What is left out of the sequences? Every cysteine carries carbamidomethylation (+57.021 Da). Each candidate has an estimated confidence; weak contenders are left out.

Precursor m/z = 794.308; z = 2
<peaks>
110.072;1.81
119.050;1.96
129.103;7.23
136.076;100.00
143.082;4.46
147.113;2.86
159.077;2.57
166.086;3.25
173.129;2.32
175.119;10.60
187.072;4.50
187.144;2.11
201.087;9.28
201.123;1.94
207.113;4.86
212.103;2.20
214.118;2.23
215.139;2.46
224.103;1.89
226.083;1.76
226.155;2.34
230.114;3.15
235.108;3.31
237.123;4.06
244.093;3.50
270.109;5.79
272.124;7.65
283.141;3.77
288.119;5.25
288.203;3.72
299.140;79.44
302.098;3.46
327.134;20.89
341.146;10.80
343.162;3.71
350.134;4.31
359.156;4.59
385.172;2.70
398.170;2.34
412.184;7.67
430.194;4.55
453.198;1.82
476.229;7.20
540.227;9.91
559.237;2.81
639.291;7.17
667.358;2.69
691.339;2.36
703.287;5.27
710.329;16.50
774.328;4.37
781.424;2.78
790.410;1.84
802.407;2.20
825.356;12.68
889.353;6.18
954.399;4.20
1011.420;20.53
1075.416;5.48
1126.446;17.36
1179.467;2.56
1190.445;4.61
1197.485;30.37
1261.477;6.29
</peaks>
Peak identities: y1 +R at 175.119, y3 +M(+15.99)M at 453.198, y4 +S at 540.227, y5 +Y at 703.287, y6 +A at 774.328, y7 +D at 889.353, y9 +GE at 1075.416, y10 +D at 1190.445, y11 +A at 1261.477, b2 +YY at 327.134, b3 +A at 398.170, y4-64 at 476.229, y5-64 at 639.291, y6-64 at 710.329, y7-64 at 825.356, y8-64 at 954.399, y9-64 at 1011.420, y10-64 at 1126.446, y11-64 at 1197.485, a2 at 299.140, internal AD-28 at 159.077, internal AD at 187.072, internal YA-28 at 207.113, internal YA at 235.108, internal ADG at 244.093, internal DGE at 302.098, internal YAD at 350.134, imm. Y at 136.076
Proposed peptide: YYADGEDAYSM(+15.99)MR (prob. 0.50) / YYADGEDAYSMM(+15.99)R (prob. 0.50)
Positional isomers that this scan does not fully resolve.
Observed mass: 1586.601 Da

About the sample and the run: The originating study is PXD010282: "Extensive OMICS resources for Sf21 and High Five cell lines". The study covers Spodoptera frugiperda and Trichoplusia ni. Enzyme: trypsin. These are deconvoluted peaks, so an ion of higher charge, the precursor included, can appear at its 1+ m/z.